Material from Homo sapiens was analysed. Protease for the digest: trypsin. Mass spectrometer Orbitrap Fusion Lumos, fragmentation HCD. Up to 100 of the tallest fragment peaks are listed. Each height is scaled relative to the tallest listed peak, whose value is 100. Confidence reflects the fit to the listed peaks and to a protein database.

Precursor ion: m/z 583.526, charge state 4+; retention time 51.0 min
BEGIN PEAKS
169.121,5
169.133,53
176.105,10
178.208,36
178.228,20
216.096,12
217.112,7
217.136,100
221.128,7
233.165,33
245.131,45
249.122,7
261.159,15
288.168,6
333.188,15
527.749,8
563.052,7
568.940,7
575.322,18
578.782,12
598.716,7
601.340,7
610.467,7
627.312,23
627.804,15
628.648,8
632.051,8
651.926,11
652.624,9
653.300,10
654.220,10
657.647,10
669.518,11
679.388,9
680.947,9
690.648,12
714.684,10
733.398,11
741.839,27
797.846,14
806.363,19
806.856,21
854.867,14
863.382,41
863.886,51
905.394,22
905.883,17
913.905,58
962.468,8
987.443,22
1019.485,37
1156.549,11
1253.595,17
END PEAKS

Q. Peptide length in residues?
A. Its length is 20 residues.

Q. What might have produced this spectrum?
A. IMLFTNEDNPHGNDSAK[GG]ASR (almost certain)

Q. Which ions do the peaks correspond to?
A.
| m/z | ion |
|---|---|
| 217.136 | a2 |
| 913.905 | y16++ |
| 863.886 | y15++ iso1 |
| 245.131 | b2 |
| 863.382 | y15++ |
| 1019.485 | y9 |
| 233.165 | LF-CO internal |
| 741.839 | y13++ |
| 627.312 | y11++ |
| 987.443 | y17++ |
| 905.394 | y16-NH3++ |
| 806.363 | y14++ |
| 575.322 | y4 |
| 1253.595 | y11 |
| 261.159 | LF internal |
| 333.188 | y3 |
| 797.846 | y14-NH3++ |
| 854.867 | y15-NH3++ |
| 578.782 | y10++ |
| 690.648 | b18+++ |
| 1156.549 | y10 |
| 733.398 | y6 |
| 962.468 | y8 |
| 249.122 | FT internal |
| 221.128 | FT-CO internal |
| 288.168 | y4++ |

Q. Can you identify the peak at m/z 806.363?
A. The signal at m/z 806.363 corresponds to y14++, namely the last 14 residues (EDNPHGNDSAKASR), charge 2+.

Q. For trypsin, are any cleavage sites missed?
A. None.